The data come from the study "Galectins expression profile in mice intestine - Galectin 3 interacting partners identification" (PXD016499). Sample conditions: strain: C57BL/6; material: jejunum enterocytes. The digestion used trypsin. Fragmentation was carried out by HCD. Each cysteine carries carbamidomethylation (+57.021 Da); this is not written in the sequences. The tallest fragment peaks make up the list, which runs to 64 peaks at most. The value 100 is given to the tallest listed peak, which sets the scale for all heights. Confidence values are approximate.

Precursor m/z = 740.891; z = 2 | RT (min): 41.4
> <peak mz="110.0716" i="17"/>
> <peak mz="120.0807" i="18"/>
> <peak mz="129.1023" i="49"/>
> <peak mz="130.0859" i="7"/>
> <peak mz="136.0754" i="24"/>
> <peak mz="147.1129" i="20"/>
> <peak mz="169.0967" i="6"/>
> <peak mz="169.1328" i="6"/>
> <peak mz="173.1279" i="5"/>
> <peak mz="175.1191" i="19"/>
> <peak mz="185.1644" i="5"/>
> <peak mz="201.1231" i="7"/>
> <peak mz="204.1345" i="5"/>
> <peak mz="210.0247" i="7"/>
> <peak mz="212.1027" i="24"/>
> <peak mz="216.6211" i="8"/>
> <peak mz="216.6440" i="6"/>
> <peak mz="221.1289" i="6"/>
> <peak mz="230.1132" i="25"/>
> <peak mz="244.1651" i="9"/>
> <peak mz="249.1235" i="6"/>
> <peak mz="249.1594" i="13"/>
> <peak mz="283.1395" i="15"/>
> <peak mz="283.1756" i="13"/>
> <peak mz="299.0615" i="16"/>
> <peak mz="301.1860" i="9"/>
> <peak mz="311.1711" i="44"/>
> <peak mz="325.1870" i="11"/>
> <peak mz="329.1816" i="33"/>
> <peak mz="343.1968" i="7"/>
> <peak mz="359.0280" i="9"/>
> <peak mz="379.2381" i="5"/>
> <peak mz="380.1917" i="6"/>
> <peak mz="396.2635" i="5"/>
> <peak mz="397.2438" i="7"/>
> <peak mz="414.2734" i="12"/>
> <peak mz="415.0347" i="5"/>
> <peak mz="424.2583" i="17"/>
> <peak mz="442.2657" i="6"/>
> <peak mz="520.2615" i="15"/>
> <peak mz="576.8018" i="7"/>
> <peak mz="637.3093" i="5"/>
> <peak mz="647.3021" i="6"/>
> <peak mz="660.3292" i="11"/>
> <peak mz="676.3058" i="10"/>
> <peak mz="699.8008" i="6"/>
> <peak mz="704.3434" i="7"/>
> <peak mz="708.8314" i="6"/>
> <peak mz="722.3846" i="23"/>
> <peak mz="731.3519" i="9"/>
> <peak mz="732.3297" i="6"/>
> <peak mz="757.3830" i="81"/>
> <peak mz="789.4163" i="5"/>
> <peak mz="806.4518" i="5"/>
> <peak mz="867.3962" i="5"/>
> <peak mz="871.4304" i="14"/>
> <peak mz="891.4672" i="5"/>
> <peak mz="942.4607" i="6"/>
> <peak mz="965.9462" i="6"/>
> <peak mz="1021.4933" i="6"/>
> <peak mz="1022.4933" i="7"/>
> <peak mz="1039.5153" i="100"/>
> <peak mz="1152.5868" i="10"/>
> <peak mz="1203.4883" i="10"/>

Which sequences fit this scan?
GATVLPANPPGSAGSGK (very strong, 99%)

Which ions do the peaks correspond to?
y1: 147.1129
y2: 204.1345
y8: 660.3292
y9: 757.3830
y10: 871.4304
y11: 942.4607
y12: 1039.5153
y12++: 520.2615
y13: 1152.5868
y13++: 576.8018
b3: 230.1132
b4: 329.1816
b5: 442.2657
y1-H2O: 129.1023
y1-NH3: 130.0859
y12-H2O: 1021.4933
y12-NH3: 1022.4933
b3-H2O: 212.1027
b4-H2O: 311.1711
b5-H2O: 424.2583
a4: 301.1860
a5: 414.2734
int(PA): 169.0967
int(TV-CO): 173.1279
int(TV): 201.1231
int(PAN): 283.1395
int(PANP): 380.1917

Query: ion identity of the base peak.
The annotation at m/z 1039.5153 is y12, which stands for the last 12 residues (PANPPGSAGSGK), charge 1+.

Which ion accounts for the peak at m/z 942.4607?
The identity of the m/z 942.4607 peak is y11: the last 11 residues (ANPPGSAGSGK), charge 1+.

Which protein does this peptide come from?
Oxysterol-binding protein 1 (Osbp, Q3B7Z2), residues 322 to 338.

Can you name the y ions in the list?
y1, y2, y8, y9, y10, y11, y12 and y13.